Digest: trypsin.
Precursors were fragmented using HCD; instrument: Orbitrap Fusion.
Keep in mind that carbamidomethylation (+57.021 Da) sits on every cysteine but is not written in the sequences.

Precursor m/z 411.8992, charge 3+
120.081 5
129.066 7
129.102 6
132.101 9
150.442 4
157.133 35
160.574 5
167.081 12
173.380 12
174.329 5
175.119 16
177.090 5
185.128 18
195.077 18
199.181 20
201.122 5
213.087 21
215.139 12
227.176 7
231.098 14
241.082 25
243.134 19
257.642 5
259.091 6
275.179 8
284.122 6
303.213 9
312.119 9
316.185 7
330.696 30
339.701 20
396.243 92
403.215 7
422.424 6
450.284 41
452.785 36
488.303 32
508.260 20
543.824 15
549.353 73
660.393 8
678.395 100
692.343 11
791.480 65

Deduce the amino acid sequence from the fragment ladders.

The precursor sits at m/z 411.8992 with charge 3+, so the neutral mass is 1232.676 Da.

We read the y series from the C-terminus, starting from water plus a proton (19.018):
y1 175.119: +156.101 = R
y2 303.213: +128.094 = K
y3 450.284: +147.071 = F
y4 549.353: +99.069 = V
y5 678.395: +129.042 = E
y6 791.480: +113.085 = L/I
Gap between the last y ion and the whole peptide (MH+): 442.20 = residues left unassigned

Result: [gap 442.20]LEVFKR, incomplete where a mass is shown. L stands for leucine or isoleucine, which have the same mass.

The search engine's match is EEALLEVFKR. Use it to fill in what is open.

Gap 442.20 -> EEAL (442.206)
Peptide mass: 1232.676 Da (calculated).

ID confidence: 0.99
Ion assignments:
- y5+, 678.395
- y6++, 396.243
- y4+, 549.353
- y6+, 791.480
- y3+, 450.284
- y7++, 452.785
- internal-AL-CO, 157.133
- y8++, 488.303
- y5-H2O++, 330.696
- b2-H2O+, 241.082
- y5++, 339.701
- internal-LL-CO, 199.181
- internal-LE, 243.134
- internal-AL, 185.128
- y1+, 175.119
- y9-H2O++, 543.824
- a2+, 231.098
- internal-LE-CO, 215.139
- y2+, 303.213
- b3-H2O+, 312.119
- y4++, 275.179
- y5-H2O+, 660.393
- internal-LL, 227.176
- b2+, 259.091
- imm(F), 120.081